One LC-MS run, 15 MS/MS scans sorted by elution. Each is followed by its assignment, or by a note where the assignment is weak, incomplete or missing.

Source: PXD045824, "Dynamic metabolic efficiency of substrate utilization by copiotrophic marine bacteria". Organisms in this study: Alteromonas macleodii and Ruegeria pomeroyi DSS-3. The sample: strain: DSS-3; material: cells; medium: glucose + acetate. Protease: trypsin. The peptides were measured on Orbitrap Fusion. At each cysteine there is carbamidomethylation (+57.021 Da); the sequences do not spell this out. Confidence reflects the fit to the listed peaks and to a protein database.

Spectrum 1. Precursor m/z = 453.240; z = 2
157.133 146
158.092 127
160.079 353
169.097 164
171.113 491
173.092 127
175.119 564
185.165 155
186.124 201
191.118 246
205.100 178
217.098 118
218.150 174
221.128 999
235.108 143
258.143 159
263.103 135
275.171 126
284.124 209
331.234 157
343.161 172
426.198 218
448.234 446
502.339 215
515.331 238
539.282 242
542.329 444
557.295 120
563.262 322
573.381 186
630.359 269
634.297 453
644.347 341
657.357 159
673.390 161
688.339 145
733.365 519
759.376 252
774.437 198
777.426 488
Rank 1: MTNVELAK
How sure: probable, 85%
Alternative assignments: TFDPAVQK, outside chance, 5%
The fragments do not clearly separate these candidates.
Cleavages seen: 5 of 7 | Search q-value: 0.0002 | Measured neutral mass: 904.465 Da
Peaks accounted for under the best match:
759.38 b7
774.44 y7
205.10 a2
218.15 y2
673.39 y6
331.23 y3
688.34 b6
Likely also present: AVVADAMAR, 2+, precursor 452.24. Ions: b2 171.11, y1 175.12, y4 448.23, y5 563.26, y6 634.30, y7 733.37

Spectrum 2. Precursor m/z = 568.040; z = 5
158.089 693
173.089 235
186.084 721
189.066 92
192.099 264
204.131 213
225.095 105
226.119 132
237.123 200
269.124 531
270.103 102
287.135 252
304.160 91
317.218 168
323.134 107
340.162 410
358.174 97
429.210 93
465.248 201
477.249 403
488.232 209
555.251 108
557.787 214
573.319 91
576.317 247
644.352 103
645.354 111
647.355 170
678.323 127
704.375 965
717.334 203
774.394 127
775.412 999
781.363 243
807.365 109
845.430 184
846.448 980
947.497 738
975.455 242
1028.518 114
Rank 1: YTCGGCGEGYHDTFKQPAEAGKCDK
How sure: uncertain, 60%
Measured neutral mass: 2835.164 Da
Peaks accounted for:
975.46 y9
488.23 y9 2+
237.12 a2
678.32 y6
807.37 y7
Likely also present: NATAAGAVCLGK, 2+, precursor 566.79. Ions: b3 287.14, y3 317.22, b4 358.17, b5 429.21, y4 477.25, y5 576.32, y6 647.36, y7 704.38, y8 775.41, y9 846.45, y10 947.50

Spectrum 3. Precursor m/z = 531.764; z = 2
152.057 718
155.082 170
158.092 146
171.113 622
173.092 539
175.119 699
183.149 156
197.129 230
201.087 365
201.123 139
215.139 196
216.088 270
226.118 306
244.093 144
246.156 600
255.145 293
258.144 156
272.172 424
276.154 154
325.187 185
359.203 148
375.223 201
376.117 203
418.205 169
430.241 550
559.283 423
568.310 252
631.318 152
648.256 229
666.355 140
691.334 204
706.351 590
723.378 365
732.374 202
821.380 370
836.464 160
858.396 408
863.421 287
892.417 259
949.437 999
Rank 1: IGADFEASPR
How sure: secure, 99%
Cleavages seen: 9 of 9 | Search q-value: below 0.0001 | Measured neutral mass: 1061.513 Da
Peaks accounted for:
949.44 y9
175.12 y1
171.11 b2
706.35 y6
430.24 y4
173.09 internal EA-CO
272.17 y2
559.28 y5
821.38 y7
201.09 internal EA
255.15 y2-NH3
892.42 y8
359.20 y3
158.09 y1-NH3
244.09 internal GAD

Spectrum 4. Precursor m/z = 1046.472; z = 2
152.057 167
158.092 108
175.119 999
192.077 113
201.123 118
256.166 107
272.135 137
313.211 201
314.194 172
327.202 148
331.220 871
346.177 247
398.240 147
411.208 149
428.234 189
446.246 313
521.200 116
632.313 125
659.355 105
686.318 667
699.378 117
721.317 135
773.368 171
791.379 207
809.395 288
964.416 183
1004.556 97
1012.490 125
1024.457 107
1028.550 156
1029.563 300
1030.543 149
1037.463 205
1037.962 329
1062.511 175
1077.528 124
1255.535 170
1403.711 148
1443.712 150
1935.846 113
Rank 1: VTYANGDVYQGDFTDDRR
How sure: probable, 90%
Cleavages seen: 6 of 17 | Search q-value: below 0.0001 | Measured neutral mass: 2090.929 Da
Peaks accounted for:
175.12 y1
331.22 y2
686.32 y11 2+
1037.96 p-NH3 2+
446.25 y3
809.40 y6
346.18 b3-H2O
791.38 y6-H2O
1037.46 p-H2O 2+
313.21 y2-H2O
428.23 y3-H2O
964.42 y8-NH3
314.19 y2-NH3
1255.54 y10-NH3
272.14 internal DR
721.32 b7
201.12 b2
158.09 y1-NH3

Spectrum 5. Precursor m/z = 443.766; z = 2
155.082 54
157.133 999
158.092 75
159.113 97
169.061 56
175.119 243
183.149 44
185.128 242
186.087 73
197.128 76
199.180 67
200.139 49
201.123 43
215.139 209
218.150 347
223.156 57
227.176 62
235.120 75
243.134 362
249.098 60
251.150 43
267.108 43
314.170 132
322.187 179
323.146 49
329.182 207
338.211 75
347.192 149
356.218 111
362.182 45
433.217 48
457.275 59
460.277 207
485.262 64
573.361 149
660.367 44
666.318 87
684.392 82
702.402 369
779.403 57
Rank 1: AIEILEAK
How sure: secure, 99%
Cleavages seen: 5 of 7 | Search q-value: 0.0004 | Measured neutral mass: 885.517 Da
Peaks accounted for:
157.13 a2
702.40 y6
243.13 internal IE
218.15 y2
185.13 b2
215.14 internal IE-CO
460.28 y4
329.18 y3-H2O
347.19 y3
573.36 y5
314.17 b3
356.22 internal IEI
684.39 y6-H2O
199.18 internal IL-CO
485.26 internal EILE
227.18 internal IL
200.14 y2-H2O
201.12 y2-NH3

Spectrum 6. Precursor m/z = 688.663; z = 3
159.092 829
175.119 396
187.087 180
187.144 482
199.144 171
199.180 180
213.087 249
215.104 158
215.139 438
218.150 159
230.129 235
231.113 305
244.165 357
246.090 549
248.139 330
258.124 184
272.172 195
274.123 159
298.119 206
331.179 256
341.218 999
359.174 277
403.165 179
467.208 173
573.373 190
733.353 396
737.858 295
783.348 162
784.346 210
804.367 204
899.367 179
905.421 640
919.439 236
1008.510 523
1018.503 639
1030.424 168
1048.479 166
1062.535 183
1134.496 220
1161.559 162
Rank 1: QFWQPMTHPADAQANPPK
How sure: uncertain, 60%
Measured neutral mass: 2062.967 Da
Peaks accounted for:
341.22 y3
159.09 imm. W
1008.51 y10
244.17 y2
248.14 a2
737.86 y14 2+
258.12 b2-H2O
467.21 internal PMTH
Likely also present: GGMILTNDEDIAK, 2+, precursor 688.84. Ions: y2 218.15, b3 246.09, b4 359.17, y8 905.42, y9 1018.50

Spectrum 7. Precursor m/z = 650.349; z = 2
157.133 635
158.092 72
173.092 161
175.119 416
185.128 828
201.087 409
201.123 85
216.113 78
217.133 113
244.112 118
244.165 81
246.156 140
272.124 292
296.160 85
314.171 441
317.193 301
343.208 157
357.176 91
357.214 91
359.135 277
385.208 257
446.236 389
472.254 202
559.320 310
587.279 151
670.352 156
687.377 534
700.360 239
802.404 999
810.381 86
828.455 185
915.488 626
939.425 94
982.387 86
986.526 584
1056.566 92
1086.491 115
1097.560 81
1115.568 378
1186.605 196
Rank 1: LAEALDQIEAAR
How sure: secure, 99%
Cleavages seen: 11 of 11 | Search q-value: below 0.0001 | Measured neutral mass: 1298.683 Da
Peaks accounted for:
802.40 y7
185.13 b2
157.13 a2
915.49 y8
986.53 y9
687.38 y6
314.17 b3
175.12 y1
201.09 internal AE
446.24 y4
1115.57 y10
559.32 y5
317.19 y3
272.12 internal AEA
385.21 b4
1186.61 y11
173.09 internal AE-CO
670.35 y6-NH3
246.16 y2
357.21 a4
357.18 internal LDQ
296.16 b3-H2O
1097.56 y10-H2O
158.09 y1-NH3

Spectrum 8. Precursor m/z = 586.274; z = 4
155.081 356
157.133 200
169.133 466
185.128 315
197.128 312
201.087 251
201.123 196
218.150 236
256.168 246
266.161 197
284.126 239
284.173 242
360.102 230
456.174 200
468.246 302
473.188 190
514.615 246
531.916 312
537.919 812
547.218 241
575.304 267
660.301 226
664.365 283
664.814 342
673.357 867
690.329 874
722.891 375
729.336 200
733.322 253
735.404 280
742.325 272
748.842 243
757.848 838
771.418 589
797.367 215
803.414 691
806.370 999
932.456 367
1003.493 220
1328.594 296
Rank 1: IAAMDSAAPGEGDDDLLREMHK
How sure: probable, 90%
Cleavages seen: 8 of 21 | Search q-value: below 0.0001 | Measured neutral mass: 2341.067 Da
Peaks accounted for:
806.37 y14 2+
757.85 y13 2+
537.92 y14 3+
664.81 y11 2+
185.13 b2
256.17 b3
748.84 y13-H2O 2+
284.17 y2
284.13 internal PGE
660.30 b7
797.37 y14-H2O 2+
157.13 a2
456.17 internal PGEGD
729.34 y12 2+
266.16 y2-H2O
Likely also present: EVKEPVAAEIDDELAK, 3+, precursor 585.97. Ions: y2 218.15, y5 575.30, y6 690.33, y7 803.41, y8 932.46, y9 1003.49

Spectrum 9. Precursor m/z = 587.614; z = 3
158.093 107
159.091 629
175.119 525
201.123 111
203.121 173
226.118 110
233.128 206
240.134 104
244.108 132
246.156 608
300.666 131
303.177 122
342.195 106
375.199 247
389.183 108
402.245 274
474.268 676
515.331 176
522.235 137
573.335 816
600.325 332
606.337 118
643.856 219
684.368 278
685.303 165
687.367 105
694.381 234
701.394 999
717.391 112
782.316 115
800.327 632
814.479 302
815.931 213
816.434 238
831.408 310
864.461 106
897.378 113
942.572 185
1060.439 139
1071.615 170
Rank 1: KDFMYDPYQVVEAR
How sure: secure, 99%
Cleavages seen: 10 of 13 | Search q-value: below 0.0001 | Measured neutral mass: 1759.820 Da
Peaks accounted for:
701.39 y6
573.34 y5
474.27 y4
800.33 b6
246.16 y2
175.12 y1
684.37 y6-NH3
375.20 y3
685.30 b5
1060.44 b8
522.24 b4
782.32 b6-H2O
897.38 b7
226.12 b2-H2O
389.18 internal PYQ
158.09 y1-NH3
864.46 y7
342.20 y6-H2O 2+
Likely also present: MGWTSQEKLDAIVQR, 3+, precursor 587.97. Ions: y2 303.18, y3 402.25, y4 515.33, y7 814.48, y8 942.57, y9 1071.62

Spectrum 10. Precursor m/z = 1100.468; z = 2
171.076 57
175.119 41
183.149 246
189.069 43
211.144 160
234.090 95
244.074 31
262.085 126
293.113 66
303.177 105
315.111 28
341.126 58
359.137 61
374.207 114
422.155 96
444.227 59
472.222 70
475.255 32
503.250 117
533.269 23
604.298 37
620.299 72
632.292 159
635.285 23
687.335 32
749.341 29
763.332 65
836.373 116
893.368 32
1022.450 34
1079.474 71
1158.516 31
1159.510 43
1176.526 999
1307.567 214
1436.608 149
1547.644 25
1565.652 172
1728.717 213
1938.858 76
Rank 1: CTPIYEEMPGWSESTEGAR
How sure: secure, 99%
Cleavages seen: 15 of 18 | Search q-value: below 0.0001 | Measured neutral mass: 2198.921 Da
Peaks accounted for:
1176.53 y11
183.15 internal PI-CO
1307.57 y12
1728.72 y15
1565.65 y14
211.14 internal PI
632.29 internal PIYEE
1436.61 y13
262.09 b2
503.25 internal PIYE
836.37 y8
374.21 internal PIY
303.18 y3
422.16 internal YEE
234.09 a2
1938.86 y17
620.30 y6
1079.47 y10
472.22 b4
293.11 internal YE
763.33 internal PIYEEM
359.14 b3
444.23 a4
341.13 b3-H2O
1159.51 y11-H2O isotope
175.12 y1
1022.45 y9
893.37 b7
475.26 internal TPIY
1158.52 y11-H2O
244.07 b2-H2O
749.34 y7
1547.64 y14-H2O
533.27 y5
635.29 b5

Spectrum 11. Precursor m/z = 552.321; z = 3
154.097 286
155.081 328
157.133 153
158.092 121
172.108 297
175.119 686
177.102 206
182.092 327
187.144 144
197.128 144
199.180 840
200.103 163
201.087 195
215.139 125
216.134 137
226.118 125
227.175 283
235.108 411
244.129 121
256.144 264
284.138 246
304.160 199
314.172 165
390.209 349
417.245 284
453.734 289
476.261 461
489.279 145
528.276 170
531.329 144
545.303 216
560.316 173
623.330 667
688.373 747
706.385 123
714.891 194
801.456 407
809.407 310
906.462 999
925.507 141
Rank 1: LIEALADKLGAAVGASR
How sure: probable, 90%
Cleavages seen: 7 of 16 | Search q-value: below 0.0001 | Measured neutral mass: 1653.941 Da
Peaks accounted for:
199.18 a2
688.37 y8
175.12 y1
801.46 y9
390.21 y4
227.18 b2
714.89 y15 2+
560.32 y6
314.17 internal IEA
489.28 y5
706.39 y15-NH3 2+
158.09 y1-NH3
Likely also present: QAPWFGPFR, 2+, precursor 553.28. Ions: b2 200.10, y4 476.26, y5 623.33, y6 809.41, y7 906.46

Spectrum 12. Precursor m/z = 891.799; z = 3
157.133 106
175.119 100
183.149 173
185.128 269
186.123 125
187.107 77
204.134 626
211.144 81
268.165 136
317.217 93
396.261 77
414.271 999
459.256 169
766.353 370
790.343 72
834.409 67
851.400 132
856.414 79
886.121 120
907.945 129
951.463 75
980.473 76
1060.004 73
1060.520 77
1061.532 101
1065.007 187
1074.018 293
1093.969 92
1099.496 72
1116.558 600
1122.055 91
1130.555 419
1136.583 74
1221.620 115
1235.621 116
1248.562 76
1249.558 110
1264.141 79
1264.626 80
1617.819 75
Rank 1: NRENFEIMRPEDIGLSGTSLPLGK
How sure: probable, 90%
Cleavages seen: 10 of 23 | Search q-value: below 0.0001 | Measured neutral mass: 2672.375 Da
Peaks accounted for:
414.27 y4
204.13 y2
1130.56 b20 2+
766.35 b12 2+
1074.02 b19 2+
1065.01 b19-H2O 2+
183.15 internal LP-CO
268.17 internal PLG
851.40 b14 2+
907.95 b15 2+
186.12 y2-H2O
886.12 p-NH3 3+
1235.62 b22 2+
317.22 y3
211.14 internal LP
1264.14 b23 2+
396.26 y4-H2O
187.11 y2-NH3
951.46 b16 2+
790.34 b6

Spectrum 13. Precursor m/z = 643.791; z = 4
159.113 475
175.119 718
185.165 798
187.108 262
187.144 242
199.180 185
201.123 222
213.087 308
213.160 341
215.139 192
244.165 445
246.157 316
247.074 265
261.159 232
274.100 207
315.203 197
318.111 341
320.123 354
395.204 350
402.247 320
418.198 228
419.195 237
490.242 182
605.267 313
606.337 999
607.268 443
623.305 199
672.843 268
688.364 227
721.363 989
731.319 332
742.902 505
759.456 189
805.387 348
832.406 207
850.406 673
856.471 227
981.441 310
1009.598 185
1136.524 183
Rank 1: VIDGFMAQTGDVANGDMEDGFNIR
How sure: probable, 90%
Cleavages seen: 7 of 23 | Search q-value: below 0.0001 | Measured neutral mass: 2571.135 Da
Peaks accounted for:
606.34 y5
721.36 y6
185.17 a2
175.12 y1
850.41 y7
320.12 internal DGF
213.16 b2
402.25 y3
981.44 y8

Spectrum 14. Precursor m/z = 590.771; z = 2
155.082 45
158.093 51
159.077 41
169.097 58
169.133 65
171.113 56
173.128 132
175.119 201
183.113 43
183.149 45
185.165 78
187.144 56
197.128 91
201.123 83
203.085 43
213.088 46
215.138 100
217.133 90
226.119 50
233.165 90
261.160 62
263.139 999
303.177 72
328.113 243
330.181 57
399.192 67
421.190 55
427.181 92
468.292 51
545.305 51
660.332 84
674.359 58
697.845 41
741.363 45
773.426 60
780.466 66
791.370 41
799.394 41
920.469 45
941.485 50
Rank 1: FLCAPDDVPF
How sure: probable, 90%
Cleavages seen: 3 of 9 | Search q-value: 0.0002 | Measured neutral mass: 1179.527 Da
Peaks accounted for:
263.14 y2
328.11 internal PDD
427.18 internal PDDV
233.17 a2
261.16 b2
421.19 b3
Likely also present: RTPLLSSPFLDEIAGR, 3+, precursor 591.33. Ions: y1 175.12, y3 303.18, b4 468.29, y5 545.31, y6 660.33

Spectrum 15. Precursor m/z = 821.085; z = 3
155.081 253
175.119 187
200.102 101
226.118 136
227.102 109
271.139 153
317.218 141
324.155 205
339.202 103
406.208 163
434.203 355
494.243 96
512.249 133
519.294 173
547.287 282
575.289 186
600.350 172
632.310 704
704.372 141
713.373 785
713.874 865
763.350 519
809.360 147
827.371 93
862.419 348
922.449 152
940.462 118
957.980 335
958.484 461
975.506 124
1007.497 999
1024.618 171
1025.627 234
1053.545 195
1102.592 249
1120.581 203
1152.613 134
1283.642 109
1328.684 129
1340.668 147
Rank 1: AGAAYIPPGPYPMSILVMGGSQGAR
How sure: probable, 90%
Cleavages seen: 10 of 24 | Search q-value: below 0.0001 | Measured neutral mass: 2460.233 Da
Peaks accounted for:
632.31 y7
763.35 y8
958.48 y10-NH3
434.20 b5
862.42 y9
957.98 y19 2+
547.29 b6
175.12 y1
575.29 y6
519.29 a6
406.21 a5
271.14 b4
512.25 internal PPGPY
975.51 y10
200.10 b3